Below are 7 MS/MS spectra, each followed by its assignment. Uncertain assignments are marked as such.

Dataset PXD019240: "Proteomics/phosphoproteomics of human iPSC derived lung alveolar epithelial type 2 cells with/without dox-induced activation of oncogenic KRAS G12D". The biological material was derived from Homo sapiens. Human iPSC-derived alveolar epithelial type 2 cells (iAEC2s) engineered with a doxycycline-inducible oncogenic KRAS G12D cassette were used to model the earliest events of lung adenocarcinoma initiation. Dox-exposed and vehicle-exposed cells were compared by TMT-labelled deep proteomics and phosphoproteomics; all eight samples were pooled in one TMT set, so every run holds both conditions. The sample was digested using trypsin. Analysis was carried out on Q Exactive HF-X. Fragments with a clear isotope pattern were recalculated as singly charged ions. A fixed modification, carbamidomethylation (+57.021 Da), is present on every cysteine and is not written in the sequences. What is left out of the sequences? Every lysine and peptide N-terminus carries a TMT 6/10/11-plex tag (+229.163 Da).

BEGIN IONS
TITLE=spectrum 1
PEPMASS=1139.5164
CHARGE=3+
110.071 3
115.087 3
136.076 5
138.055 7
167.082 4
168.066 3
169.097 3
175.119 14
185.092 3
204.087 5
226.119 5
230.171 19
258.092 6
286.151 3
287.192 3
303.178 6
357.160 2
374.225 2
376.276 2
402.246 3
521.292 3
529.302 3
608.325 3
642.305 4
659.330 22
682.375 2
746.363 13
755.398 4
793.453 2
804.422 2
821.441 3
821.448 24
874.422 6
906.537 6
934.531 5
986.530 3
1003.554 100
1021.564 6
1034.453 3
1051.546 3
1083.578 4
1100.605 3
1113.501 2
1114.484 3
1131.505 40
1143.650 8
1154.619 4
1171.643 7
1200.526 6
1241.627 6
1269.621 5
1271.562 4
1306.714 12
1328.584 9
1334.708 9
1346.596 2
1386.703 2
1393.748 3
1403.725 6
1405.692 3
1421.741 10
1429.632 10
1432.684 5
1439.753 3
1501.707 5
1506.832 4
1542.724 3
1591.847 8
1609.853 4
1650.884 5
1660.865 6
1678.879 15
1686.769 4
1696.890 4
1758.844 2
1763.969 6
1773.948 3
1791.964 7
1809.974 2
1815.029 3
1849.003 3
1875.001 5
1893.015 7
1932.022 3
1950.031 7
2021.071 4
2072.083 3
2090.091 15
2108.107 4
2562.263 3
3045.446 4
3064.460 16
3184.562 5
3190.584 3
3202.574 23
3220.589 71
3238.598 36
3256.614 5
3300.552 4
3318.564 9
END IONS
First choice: GSFSGRLS[Phospho]PAYSLGSLTGAS[Phospho]PCQSPCVQR [0.99]
Mods: phosphorylation on S8 and phosphorylation on S20; Elemental formula: C135[13C]4H225N40[15N]O51P2S2; Theoretical neutral mass: 3415.5294 Da; Intensity explained: 56%; Stretches of unproven order: G5-R6, S8-A10, S12-S20, P25-C26
Fragment ions:
b8-H3PO4: 1003.55
y9: 1131.51
b6: 821.45
y5: 659.33
intact tag: 230.17
b15-H3PO4: 1678.88
y1: 175.12
y6: 746.36
b12-H3PO4: 1421.74
y13-H3PO4: 1429.63
y12-H3PO4: 1328.58
b11-H3PO4: 1334.71
b14-H3PO4: 1591.85
b18-H3PO4: 1950.03
b17-H3PO4: 1893.02
b10-H3PO4: 1171.64
b16-H3PO4: 1791.96
y7: 874.42
a7: 906.54
y10-H3PO4: 1200.53
y2: 303.18
a10: 1241.63
int. PC: 258.09
b7: 934.53
b12-H2O: 1501.71
b10: 1269.62
immonium Y: 136.08
b11: 1432.68
b19-H3PO4: 2021.07
int. SP-H2O: 167.08
y11-H3PO4: 1271.56
y5-NH3: 642.31
y16-H3PO4: 1686.77
int. PA: 169.10
b9-H3PO4: 1100.61
b4: 608.33
b3: 521.29
y9-NH3: 1114.48
b1: 287.19
y8: 1034.45
y2-NH3: 286.15
y3: 402.25
y14-H3PO4: 1542.72
int. SP: 185.09
int. PCV: 357.16
a6: 793.45
b15-H2O: 1758.84
b6-NH3: 804.42
y9-H2O: 1113.50
b2: 374.23

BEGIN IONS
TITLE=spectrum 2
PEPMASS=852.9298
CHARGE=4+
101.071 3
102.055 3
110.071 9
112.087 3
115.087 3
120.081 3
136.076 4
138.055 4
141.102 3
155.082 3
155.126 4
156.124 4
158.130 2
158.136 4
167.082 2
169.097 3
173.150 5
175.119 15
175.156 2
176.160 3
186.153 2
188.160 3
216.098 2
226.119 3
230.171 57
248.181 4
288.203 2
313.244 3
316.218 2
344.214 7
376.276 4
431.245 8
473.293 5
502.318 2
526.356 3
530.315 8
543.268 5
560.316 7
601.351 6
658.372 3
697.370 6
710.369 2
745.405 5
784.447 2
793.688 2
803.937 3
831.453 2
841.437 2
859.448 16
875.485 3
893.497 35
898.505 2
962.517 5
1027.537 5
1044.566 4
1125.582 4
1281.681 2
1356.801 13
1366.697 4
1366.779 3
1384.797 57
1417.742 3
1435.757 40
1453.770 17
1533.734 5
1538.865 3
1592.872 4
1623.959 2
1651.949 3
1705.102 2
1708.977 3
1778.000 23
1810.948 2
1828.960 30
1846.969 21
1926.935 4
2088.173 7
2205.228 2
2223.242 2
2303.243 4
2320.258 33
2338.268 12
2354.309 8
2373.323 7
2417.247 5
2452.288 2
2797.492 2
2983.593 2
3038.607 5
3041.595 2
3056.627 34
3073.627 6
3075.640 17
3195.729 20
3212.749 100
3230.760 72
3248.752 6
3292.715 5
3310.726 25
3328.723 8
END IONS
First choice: NSVAGSNPAKPGLGS[Phospho]PGRYS[Phospho]PVHGSQLR [0.99]
Mods: phosphorylation on S15 and phosphorylation on S20; Elemental formula: C135[13C]8H234N42[15N]2O48P2; Theoretical neutral mass: 3407.6906 Da; Intensity explained: 41%; Stretches of unproven order: P8-A9, P11-G12, P16-S20, P21-V22, G24-Q26
Fragment ions:
b10: 1384.80
intact tag: 230.17
y13-H3PO4: 1435.76
y8: 893.50
b15-H3PO4: 1778.00
b7: 859.45
y1: 175.12
a10: 1356.80
immonium H: 110.07
b2: 431.25
b3: 530.32
b18-H3PO4: 2088.17
b1: 344.21
y5: 560.32
y6: 697.37
b4: 601.35
b6: 745.41
y13: 1533.73
b9: 1027.54
y9-H3PO4: 962.52
immonium Y: 136.08
y10-H3PO4: 1125.58
y18-H3PO4: 1926.94
int. PAK: 526.36
b10-H2O: 1366.78
immonium Q: 101.07
y8-H2O: 875.49
immonium R-NH3: 112.09
b14: 1708.98
b5: 658.37
b12: 1538.87
b13: 1651.95
y21-H3PO4: 2452.29
a1: 316.22
a13: 1623.96
a3: 502.32
a7: 831.45
y11-H3PO4: 1281.68
y2: 288.20
b7-H2O: 841.44
int. AGS: 216.10

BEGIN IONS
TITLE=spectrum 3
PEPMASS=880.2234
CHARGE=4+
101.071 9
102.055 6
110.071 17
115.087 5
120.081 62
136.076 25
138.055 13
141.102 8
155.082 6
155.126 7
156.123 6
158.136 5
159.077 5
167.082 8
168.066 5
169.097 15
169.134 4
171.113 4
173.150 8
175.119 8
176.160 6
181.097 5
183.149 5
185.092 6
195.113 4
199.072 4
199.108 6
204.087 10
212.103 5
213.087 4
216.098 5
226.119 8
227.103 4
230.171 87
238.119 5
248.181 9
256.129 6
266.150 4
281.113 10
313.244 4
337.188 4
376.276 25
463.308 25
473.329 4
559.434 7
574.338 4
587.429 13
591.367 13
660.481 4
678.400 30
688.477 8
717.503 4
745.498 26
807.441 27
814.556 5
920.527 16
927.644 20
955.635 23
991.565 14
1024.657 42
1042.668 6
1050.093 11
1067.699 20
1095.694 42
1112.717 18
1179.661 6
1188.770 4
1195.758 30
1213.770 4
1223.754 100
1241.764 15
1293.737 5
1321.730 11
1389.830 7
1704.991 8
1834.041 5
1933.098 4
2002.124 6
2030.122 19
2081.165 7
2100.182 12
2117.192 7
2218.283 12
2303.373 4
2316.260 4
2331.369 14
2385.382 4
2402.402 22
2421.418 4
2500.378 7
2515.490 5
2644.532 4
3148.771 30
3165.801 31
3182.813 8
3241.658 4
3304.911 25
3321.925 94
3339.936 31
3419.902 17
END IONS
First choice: KTGPLS[Phospho]AQPS[Phospho]VEKENLAIESQSK [0.99]
Mods: phosphorylation on S6 and phosphorylation on S10; Elemental formula: C136[13C]16H259N33[15N]4O52P2; Theoretical neutral mass: 3516.8653 Da; Intensity explained: 44%; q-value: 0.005; Stretches of unproven order: P4-L5, S6-Q8, P9-S10, K13-L16
Fragment ions:
b8-H3PO4: 1223.75
intact tag: 230.17
b6-H3PO4: 1024.66
b7-H3PO4: 1095.69
y4: 678.40
y5: 807.44
b3: 745.50
y2: 463.31
y1: 376.28
b5: 955.64
a5: 927.64
y6: 920.53
y7: 991.57
y3: 591.37
b1: 587.43
y15-H3PO4 2+: 1050.09
b8: 1321.73
immonium Q: 101.07
b2: 688.48
y11: 1704.99
a1: 559.43
b17-H3PO4: 2500.38
y14-H3PO4: 2002.12
int. TGP: 256.13
immonium E: 102.06
a8: 1293.74
y12: 1834.04
int. TGP-H2O: 238.12
y3-NH3: 574.34
a2: 660.48
y13: 1933.10
a3: 717.50
b15-H3PO4: 2316.26

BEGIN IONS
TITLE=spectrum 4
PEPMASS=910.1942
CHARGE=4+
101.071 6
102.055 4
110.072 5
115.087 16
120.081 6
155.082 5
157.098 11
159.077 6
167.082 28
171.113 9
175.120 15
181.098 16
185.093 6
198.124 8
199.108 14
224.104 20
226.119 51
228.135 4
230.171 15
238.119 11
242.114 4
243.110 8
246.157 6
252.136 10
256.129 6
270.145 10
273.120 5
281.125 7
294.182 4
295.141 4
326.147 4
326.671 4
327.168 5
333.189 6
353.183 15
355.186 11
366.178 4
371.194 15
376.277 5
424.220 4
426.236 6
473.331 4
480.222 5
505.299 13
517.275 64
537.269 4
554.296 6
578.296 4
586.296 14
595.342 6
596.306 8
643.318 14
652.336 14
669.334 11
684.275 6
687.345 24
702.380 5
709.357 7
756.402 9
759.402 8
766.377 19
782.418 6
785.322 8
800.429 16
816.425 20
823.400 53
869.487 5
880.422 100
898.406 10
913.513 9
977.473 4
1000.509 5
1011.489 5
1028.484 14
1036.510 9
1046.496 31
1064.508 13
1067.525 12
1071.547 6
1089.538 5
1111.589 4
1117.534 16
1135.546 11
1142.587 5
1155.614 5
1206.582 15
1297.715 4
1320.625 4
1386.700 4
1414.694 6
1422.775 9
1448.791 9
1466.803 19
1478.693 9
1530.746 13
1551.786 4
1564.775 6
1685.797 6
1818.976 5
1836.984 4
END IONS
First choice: FGAM[Oxidation]GGGGPSAAGGGTPQPTATPTLNQLLTS[Phospho]PSSAR [0.99]
Mods: oxidation on M4 and phosphorylation on S31; Elemental formula: C148[13C]4H247N43[15N]O55PS; Theoretical neutral mass: 3636.7446 Da; Intensity explained: 79%; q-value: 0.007; Stretches of unproven order: F1-A3, G15-T16, P17-T22, P23-Q27, P32-S33
Fragment ions:
b8: 880.42
y5: 517.28
b7: 823.40
int. PQ: 226.12
b10-H2O: 1046.50
int. PS-H2O: 167.08
y7-H3PO4: 687.35
b8-CH4SO: 816.43
int. GPS-H2O: 224.10
b6: 766.38
y14-H3PO4: 1466.80
int. TP-H2O: 181.10
b11-H2O: 1117.53
y8-H3PO4: 800.43
intact tag: 230.17
int. PTAT: 371.19
y1: 175.12
b12: 1206.58
int. TP: 199.11
y6-H3PO4: 586.30
b4: 652.34
b10: 1064.51
b3: 505.30
int. PS-CO: 157.10
b11: 1135.55
int. PSA-H2O: 238.12
int. PTA-H2O: 252.14
y8: 898.41
int. PTA: 270.15
int. TP-CO: 171.11
b16: 1478.69
a10: 1036.51
y9-H3PO4: 913.51
int. NQ: 243.11
int. PQ-CO: 198.12
b7-CH4SO: 759.40
int. PQPTAT: 596.31
y7: 785.32
b5: 709.36
int. PTLNQ: 554.30
y2: 246.16
y3: 333.19
b18-H2O: 1685.80
int. PS: 185.09
int. PTLN: 426.24
y20-H2O 2+: 1071.55
y14: 1564.78
immonium F: 120.08
y6: 684.28
immonium Q: 101.07
b16-CH4SO: 1414.69
int. SA: 159.08
int. PSA: 256.13
b12-CH4SO: 1142.59
int. GP: 155.08
y9: 1011.49
int. GGGT: 273.12
b10-CH4SO: 1000.51
y11-H3PO4: 1155.61
int. TPQ: 327.17
b6-CH4SO: 702.38
b9: 977.47
int. GPS: 242.11
y18-H3PO4: 1836.98
b14: 1320.63
int. TPQP: 424.22
int. LN: 228.14

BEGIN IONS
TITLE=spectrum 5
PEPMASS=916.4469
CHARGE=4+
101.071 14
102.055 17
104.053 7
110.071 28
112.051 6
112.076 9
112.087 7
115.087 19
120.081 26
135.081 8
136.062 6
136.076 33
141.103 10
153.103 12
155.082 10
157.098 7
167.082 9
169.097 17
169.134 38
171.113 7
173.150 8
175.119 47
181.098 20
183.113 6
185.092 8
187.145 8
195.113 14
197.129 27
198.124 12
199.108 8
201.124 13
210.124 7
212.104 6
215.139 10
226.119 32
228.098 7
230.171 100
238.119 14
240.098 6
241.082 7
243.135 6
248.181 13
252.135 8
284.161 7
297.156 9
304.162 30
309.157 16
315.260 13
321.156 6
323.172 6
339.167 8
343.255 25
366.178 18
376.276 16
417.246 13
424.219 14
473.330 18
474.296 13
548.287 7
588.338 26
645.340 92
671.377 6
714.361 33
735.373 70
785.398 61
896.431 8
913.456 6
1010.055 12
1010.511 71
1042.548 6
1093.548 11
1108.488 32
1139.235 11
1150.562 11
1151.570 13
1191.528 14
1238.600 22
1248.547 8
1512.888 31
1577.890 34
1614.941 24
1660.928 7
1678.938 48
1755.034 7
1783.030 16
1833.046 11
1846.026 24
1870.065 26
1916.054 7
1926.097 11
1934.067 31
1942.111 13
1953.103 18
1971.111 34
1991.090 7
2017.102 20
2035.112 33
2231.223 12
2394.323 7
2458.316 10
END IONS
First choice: IMNM[Oxidation]IEEIKTPASTPVSGT[Phospho]PQAS[Phospho]PMIER [0.95]
Mods: oxidation on M4, phosphorylation on T19 and phosphorylation on S23; Elemental formula: C145[13C]8H260N36[15N]2O54P2S3; Theoretical neutral mass: 3661.7614 Da; Intensity explained: 43%; Stretches of unproven order: I5-A12, S13-T19, P20-S23
Fragment ions:
intact tag: 230.17
y5: 645.34
y9-H3PO4: 1010.51
b4: 735.37
y7-H3PO4: 785.40
y1: 175.12
y6-H3PO4: 714.36
y9: 1108.49
b9-CH4SO: 1512.89
y2: 304.16
b3: 588.34
b1: 343.26
b12: 1846.03
immonium E: 102.06
y10-H3PO4: 1191.53
immonium Q: 101.07
y3: 417.25
a1: 315.26
b2: 474.30
int. PQA: 297.16
y11-H3PO4: 1248.55
y4: 548.29
int. PVS: 284.16
immonium M: 104.05
immonium R-NH3: 112.09
b7-CH4SO: 1042.55
y8-H3PO4: 913.46
b4-CH4SO: 671.38
y5 2+: 323.17

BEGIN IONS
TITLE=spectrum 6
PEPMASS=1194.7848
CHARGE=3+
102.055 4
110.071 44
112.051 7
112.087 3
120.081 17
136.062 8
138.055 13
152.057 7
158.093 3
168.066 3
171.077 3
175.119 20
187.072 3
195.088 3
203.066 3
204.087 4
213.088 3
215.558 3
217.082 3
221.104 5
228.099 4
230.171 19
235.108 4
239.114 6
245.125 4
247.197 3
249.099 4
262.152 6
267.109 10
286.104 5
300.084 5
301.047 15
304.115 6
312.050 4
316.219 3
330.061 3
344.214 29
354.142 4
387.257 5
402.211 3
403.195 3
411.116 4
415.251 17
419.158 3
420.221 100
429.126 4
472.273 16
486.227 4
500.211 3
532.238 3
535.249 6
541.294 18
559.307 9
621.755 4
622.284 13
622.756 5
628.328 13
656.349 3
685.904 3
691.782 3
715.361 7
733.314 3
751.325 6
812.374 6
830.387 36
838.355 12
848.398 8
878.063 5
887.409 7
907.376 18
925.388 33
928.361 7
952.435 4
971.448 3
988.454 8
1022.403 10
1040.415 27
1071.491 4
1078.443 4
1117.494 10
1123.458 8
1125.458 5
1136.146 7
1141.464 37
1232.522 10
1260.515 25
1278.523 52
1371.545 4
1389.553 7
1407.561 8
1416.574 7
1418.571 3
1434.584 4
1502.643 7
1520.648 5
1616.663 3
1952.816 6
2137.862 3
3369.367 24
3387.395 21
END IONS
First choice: NAGSS[Phospho]SDGTEDSDFS[Phospho]TDLEHTDSSESDGTSR [0.35] or NAGSS[Phospho]SDGTEDSDFST[Phospho]DLEHTDSSESDGTSR [0.30] or NAGSSS[Phospho]DGTEDSDFS[Phospho]TDLEHTDSSESDGTSR [0.15] or NAGSSS[Phospho]DGTEDSDFST[Phospho]DLEHTDSSESDGTSR [0.10]
The site of the modification is ambiguous.
Fragment ions, assuming the first:
y4: 420.22
y12: 1278.52
immonium H: 110.07
y11: 1141.46
b7-H3PO4: 830.39
y9: 925.39
b1: 344.21
y10: 1040.42
y12-H2O: 1260.52
y1: 175.12
intact tag: 230.17
y9-H2O: 907.38
b4-H2O: 541.29
immonium F: 120.08
b2: 415.25
b3: 472.27
b5-H3PO4: 628.33
y6: 622.28
y8: 838.36
b10-H3PO4: 1117.49
b11-H3PO4: 1232.52
y10-H2O: 1022.40
int. EH: 267.11
b4: 559.31
y11-H2O: 1123.46
y13: 1407.56
b9-H3PO4: 988.45
b6-H3PO4: 715.36
y14-H2O: 1502.64
y13-H2O: 1389.55
b7: 928.36
b8-H3PO4: 887.41
int. HT: 239.11
y18-H3PO4: 1952.82
y7: 751.33
y2: 262.15
int. TDS: 304.12
y5: 535.25
a2: 387.26
y14: 1520.65
int. TDS-H2O: 286.10
int. HT-H2O: 221.10
b13-H3PO4: 1434.58
y2-NH3: 245.13
int. HTD: 354.14
int. EH-H2O: 249.10
immonium E: 102.06
immonium R-NH3: 112.09
a1: 316.22
y4-H2O: 402.21
int. TD: 217.08
y1-NH3: 158.09
int. SD: 203.07
y4-NH3: 403.20
y7-H2O: 733.31

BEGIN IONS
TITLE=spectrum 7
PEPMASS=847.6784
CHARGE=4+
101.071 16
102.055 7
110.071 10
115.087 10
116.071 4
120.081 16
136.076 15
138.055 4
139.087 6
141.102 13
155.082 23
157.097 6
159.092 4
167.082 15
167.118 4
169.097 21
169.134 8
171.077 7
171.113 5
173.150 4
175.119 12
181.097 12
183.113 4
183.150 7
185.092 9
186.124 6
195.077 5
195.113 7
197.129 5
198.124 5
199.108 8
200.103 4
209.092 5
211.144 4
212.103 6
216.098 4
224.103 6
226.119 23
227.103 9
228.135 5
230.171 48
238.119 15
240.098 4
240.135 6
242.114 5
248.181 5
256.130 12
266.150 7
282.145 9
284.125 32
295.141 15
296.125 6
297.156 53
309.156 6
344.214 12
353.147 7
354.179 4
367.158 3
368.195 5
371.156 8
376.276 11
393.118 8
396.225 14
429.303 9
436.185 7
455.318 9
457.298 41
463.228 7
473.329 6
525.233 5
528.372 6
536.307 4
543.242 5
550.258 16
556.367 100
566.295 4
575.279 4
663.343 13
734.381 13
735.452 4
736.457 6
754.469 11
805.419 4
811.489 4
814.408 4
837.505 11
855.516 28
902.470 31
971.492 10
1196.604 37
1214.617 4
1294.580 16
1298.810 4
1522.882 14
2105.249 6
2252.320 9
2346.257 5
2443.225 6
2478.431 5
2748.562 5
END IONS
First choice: NLVPTTPGESTAPAQVSTLPQS[Phospho]PAALSSSNR [0.90]
Mods: phosphorylation on S22; Elemental formula: C138[13C]4H237N39[15N]O53P; Theoretical neutral mass: 3386.6922 Da; Intensity explained: 55%; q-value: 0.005; Stretches of unproven order: P4-T5, P7-L19, P20-S22, S28-N30
Fragment ions:
b3: 556.37
int. PAQ: 297.16
intact tag: 230.17
b2: 457.30
y12-H3PO4: 1196.60
int. PGE: 284.13
y9: 902.47
b6: 855.52
y12: 1294.58
immonium Q: 101.07
y5: 550.26
int. TPG-H2O: 238.12
int. PAQV: 396.23
y6: 663.34
y7: 734.38
b1: 344.21
int. TPG: 256.13
y1: 175.12
b6-H2O: 837.51
b5: 754.47
y10-H3PO4: 971.49
a2: 429.30
int. PGES: 371.16
int. PQS[Phospho]: 393.12
y4: 463.23
immonium E: 102.06
int. APA: 240.14
b5-H2O: 736.46
a3: 528.37
int. APAQ: 368.20
int. PGESTA: 543.24
y8: 805.42